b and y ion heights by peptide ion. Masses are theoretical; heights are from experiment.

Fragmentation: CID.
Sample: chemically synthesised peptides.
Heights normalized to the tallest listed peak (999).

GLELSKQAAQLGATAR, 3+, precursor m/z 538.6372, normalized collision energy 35
171.113 [20] "b2"
246.156 [40] "y2"
294.677 [40] "y6^2"
300.155 [20] "b3"
347.204 [90] "y3"
358.706 [40] "y7^2"
394.225 [30] "y8^2"
413.239 [30] "b4"
414.235 [30] "b8^2"
418.241 [220] "y4"
449.753 [120] "b9^2"
475.262 [879] "y5"
500.271 [40] "b5"
513.783 [440] "b10^2"
557.820 [50] "y11^2"
570.325 [999] "b11^2"
588.346 [190] "y6"
598.835 [460] "b12^2"
601.336 [90] "y12^2"
628.366 [20] "b6"
634.354 [180] "b13^2"
657.878 [70] "y13^2"
684.878 [130] "b14^2"
716.405 [110] "y7"
722.399 [80] "y14^2"
756.425 [10] "b7"
787.442 [10] "y8"
827.462 [30] "b8"
898.499 [60] "b9"
1026.558 [70] "b10"

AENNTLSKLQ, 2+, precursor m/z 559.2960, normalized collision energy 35
201.087 [71] "b2"
260.160 [250] "y2"
315.130 [36] "b3"
345.213 [54] "y6^2"
388.255 [410] "y3"
402.235 [54] "y7^2"
429.173 [178] "b4"
429.719 [89] "b8^2"
459.256 [196] "y8^2"
475.287 [749] "y4"
486.261 [143] "b9^2"
523.777 [161] "y9^2"
530.221 [375] "b5"
588.372 [571] "y5"
643.305 [285] "b6"
689.419 [321] "y6"
730.337 [89] "b7"
803.462 [125] "y7"
858.432 [214] "b8"
917.505 [125] "y8"
971.516 [999] "b9"

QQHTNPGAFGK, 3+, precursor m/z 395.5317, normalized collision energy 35
147.113 [10] "y1"
204.134 [30] "y2"
211.624 [20] "y4^2"
257.124 [10] "b2"
288.661 [999] "y6^2"
305.141 [200] "b5^2"
345.682 [50] "y7^2"
351.203 [130] "y3"
353.667 [20] "b6^2"
382.178 [30] "b7^2"
417.696 [20] "b8^2"
422.240 [190] "y4"
464.735 [40] "y9^2"
479.261 [180] "y5"
491.230 [20] "b9^2"
495.231 [20] "b4"
519.741 [30] "b10^2"
528.765 [20] "y10^2"
576.314 [649] "y6"
609.274 [90] "b5"
690.357 [20] "y7"